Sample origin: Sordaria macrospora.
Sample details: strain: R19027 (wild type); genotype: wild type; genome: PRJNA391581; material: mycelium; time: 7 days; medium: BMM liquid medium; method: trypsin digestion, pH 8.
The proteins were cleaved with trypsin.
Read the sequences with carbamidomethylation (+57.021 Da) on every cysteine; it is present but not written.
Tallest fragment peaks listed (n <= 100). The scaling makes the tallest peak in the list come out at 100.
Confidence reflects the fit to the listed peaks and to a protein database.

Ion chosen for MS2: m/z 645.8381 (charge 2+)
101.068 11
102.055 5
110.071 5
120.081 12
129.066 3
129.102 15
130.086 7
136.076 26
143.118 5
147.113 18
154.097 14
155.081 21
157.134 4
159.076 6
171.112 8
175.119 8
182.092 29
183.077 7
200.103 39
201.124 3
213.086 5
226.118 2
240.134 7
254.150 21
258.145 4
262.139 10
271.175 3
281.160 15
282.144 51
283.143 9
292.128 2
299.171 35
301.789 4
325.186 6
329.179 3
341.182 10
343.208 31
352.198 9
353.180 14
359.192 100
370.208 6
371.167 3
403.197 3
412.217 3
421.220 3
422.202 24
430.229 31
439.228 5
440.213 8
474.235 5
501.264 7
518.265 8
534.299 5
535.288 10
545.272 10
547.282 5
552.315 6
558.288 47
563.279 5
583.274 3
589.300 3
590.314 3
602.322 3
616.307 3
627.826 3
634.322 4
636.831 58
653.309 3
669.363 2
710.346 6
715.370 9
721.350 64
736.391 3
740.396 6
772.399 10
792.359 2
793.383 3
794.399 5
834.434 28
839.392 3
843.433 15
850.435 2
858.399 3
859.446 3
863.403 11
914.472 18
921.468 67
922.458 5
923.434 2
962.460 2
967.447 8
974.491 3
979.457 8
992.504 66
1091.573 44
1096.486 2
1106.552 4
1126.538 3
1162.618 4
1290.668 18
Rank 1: QAVASLYGAAPDK
Estimated confidence: 99%
Competing matches: none
Modified residues: none | Elemental formula: C57H91N15O19 | Mass error: +0.1 ppm | Explained intensity: 74% | Bond coverage: 12 of 12 | Protein's organism: Sordaria macrospora | Measured neutral mass: 1289.662 Da | Residues the ladder does not order: none
Peak annotations: internal GA = 129.066; y1-H2O+ = 129.102; y1-NH3+ = 130.086; Y immonium = 136.076; internal AV-CO = 143.118; y1+ = 147.113; internal AS = 159.076; internal AV = 171.112; b2-H2O+ = 182.092; b2-NH3+ = 183.077; b2+ = 200.103; internal SL = 201.124; internal PD = 213.086; internal AAP = 240.134; internal VAS = 258.145; y2+ = 262.139; a3+ = 271.175; b3-H2O+ = 281.160; b3-NH3+ = 282.144; internal YGA = 292.128; b3+ = 299.171; internal AVAS = 329.179; y3-H2O+ = 341.182; b4-H2O+ = 352.198; b4-NH3+ = 353.180; y3+ = 359.192; b4+ = 370.208; y4-H2O+ = 412.217; y4+ = 430.229; b5-H2O+ = 439.228; b5-NH3+ = 440.213; y5+ = 501.264; b6-H2O+ = 552.315; y6+ = 558.288; parent-H2O++ = 636.831; b7-H2O+ = 715.370; y7+ = 721.350; b8-H2O+ = 772.399; y8+ = 834.434; b9-H2O+ = 843.433; b10-H2O+ = 914.472; y9+ = 921.468; y10-H2O+ = 974.491; y10+ = 992.504; y11+ = 1091.573; y12+ = 1162.618; parent+ = 1290.668
Likely also present: LRDVQGAVEGAEYTEAAR [z=3] - y1+ = 175.119; y5+ = 547.282; b6+ = 669.363; y6+ = 710.346; y7+ = 839.392; y9+ = 967.447; y10+ = 1096.486